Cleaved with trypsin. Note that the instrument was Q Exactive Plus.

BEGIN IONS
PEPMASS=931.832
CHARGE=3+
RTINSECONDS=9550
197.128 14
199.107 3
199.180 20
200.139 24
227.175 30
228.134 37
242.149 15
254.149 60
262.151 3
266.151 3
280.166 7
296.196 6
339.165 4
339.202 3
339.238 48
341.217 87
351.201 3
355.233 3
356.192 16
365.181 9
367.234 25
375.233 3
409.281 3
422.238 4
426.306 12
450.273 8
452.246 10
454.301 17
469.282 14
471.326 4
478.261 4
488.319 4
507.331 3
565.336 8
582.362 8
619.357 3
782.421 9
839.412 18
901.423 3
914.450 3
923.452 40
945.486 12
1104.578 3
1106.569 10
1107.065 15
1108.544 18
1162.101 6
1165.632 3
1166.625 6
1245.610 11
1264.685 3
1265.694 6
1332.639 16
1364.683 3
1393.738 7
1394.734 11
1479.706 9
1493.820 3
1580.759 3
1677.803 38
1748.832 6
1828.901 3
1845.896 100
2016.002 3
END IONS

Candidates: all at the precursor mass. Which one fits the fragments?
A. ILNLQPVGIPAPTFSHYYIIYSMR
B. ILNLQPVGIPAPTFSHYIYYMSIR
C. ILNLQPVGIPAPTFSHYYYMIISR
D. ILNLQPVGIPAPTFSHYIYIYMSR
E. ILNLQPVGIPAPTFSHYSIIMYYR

ILNLQPVGIPAPTFSHYYYMIISR, listed as C.

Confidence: very high, 99%
Fragment matches:
1845.896 y15
341.217 b3
254.149 internal PVG
923.452 y15(2+)
1677.803 y13
228.134 internal LN
227.175 b2
367.234 internal PVGI
200.139 internal LN-CO
199.180 a2
1108.544 y8
839.412 y13(2+)
454.301 b4
356.192 internal NLQ
1332.639 y10
242.149 internal LQ
1107.065 y19(2+) M+1
197.128 internal PV
945.486 y7
426.306 a4
1245.610 y9
1106.569 y19(2+)
782.421 y6
1479.706 y11
582.362 b5
565.336 b5-NH3
1748.832 y14
488.319 y4
1580.759 y12
375.233 y3
339.202 internal LQP
266.151 internal PAP
2016.002 y17
619.357 y5
914.450 y15-H2O(2+)
262.151 y2
199.107 internal PT